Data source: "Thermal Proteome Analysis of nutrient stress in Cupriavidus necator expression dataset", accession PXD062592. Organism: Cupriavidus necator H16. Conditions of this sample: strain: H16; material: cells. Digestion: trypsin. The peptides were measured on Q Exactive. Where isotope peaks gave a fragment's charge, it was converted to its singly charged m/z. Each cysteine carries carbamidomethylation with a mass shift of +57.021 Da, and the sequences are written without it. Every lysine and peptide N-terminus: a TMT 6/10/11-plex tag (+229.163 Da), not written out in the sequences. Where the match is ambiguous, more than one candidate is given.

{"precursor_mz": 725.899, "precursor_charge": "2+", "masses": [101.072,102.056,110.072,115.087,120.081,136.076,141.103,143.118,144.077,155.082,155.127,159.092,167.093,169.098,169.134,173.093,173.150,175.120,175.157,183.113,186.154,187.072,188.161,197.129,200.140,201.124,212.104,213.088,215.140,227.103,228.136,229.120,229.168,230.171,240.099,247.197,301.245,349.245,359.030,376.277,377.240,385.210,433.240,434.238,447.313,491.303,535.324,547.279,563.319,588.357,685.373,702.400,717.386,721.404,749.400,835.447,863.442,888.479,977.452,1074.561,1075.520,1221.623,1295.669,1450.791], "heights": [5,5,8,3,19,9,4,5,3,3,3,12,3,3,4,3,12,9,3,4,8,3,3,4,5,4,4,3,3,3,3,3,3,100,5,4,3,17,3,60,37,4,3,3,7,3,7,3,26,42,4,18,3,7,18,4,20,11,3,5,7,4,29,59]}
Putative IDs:
1. FWWNPDK - very strong
Modified residues: only the fixed ones | Bond coverage: 6 of 6 | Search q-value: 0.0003 | Protein match: Succinate dehydrogenase iron-sulfur subunit (sdhB, Q0K8G0) | Location: 157-163 | Species: Cupriavidus necator | Neutral mass: 1449.783 Da | Peptide ends: one end was not made by the enzyme
Peaks accounted for: 376.28 [y1+], 491.30 [y2+], 588.36 [y3+], 702.40 [y4+], 888.48 [y5+], 1074.56 [y6+], 377.24 [b1+], 563.32 [b2+], 749.40 [b3+], 863.44 [b4+], 1075.52 [b6+], 685.37 [y4-NH3+], 349.25 [a1+], 535.32 [a2+], 721.40 [a3+], 835.45 [a4+], 717.39 [precursor-NH3++], 1450.79 [precursor+], 212.10 [int. NP], 213.09 [int. PD], 120.08 [imm(F)], 159.09 [imm(W)], 230.17 [tag ion]